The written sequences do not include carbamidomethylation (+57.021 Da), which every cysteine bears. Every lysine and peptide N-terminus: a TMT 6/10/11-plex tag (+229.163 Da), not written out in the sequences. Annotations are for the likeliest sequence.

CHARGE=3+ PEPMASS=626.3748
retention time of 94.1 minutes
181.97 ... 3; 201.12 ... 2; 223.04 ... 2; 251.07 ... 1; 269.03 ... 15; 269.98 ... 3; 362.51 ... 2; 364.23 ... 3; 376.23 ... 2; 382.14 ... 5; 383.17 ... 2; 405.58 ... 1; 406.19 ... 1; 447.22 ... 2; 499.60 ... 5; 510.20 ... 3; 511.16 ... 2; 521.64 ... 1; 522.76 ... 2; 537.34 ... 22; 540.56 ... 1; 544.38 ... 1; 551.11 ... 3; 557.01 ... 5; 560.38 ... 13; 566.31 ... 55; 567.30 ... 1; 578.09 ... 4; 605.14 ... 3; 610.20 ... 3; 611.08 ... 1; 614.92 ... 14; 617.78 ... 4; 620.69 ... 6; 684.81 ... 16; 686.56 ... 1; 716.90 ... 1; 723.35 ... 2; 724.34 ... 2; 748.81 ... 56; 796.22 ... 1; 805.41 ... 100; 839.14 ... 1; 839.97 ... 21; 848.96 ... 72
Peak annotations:
  805.41 b13 2+
  848.96 b14 2+
  748.81 b12 2+
  839.97 b14-NH3 2+ or b14-H2O 2+
  684.81 b11 2+
  269.03 y2
  382.14 y3
  510.20 y4
  610.20 b4
  181.97 y1
  364.23 y3-H2O
  723.35 b5
  383.17 y3 iso1
  511.16 y4 iso1
  611.08 b4 iso1
Candidate sequences:
- IPGLLSPHPLLQLSY, 99%
PTMs: only the fixed ones
Chemical formula: C87[13C]4H146N19[15N]O22
Monoisotopic mass: 1876.1025 Da
Precursor error: +0.0 ppm
Intensity explained: 65%
Backbone bonds with an ion: 6 of 14
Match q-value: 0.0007
Source protein: Fatty acid synthase (FASN, P49327)
Protein positions: 1256-1270
Precursor neutral mass: 1876.103 Da
Peptide ends: one end was not made by the enzyme
Order not fixed by the main ion series: I1-L4, S6-L11

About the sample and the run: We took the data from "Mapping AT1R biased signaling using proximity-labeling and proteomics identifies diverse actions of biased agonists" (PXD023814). The sample material stems from Homo sapiens. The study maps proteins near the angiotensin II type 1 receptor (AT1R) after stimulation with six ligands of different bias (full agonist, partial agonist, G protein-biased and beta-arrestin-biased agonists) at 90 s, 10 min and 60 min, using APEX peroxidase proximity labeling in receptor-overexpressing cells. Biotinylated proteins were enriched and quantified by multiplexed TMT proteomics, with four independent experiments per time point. The protein sample was treated with trypsin for digestion. Which fragmentation method? CID. Fragment masses are of low resolution, good to about 0.5 m/z.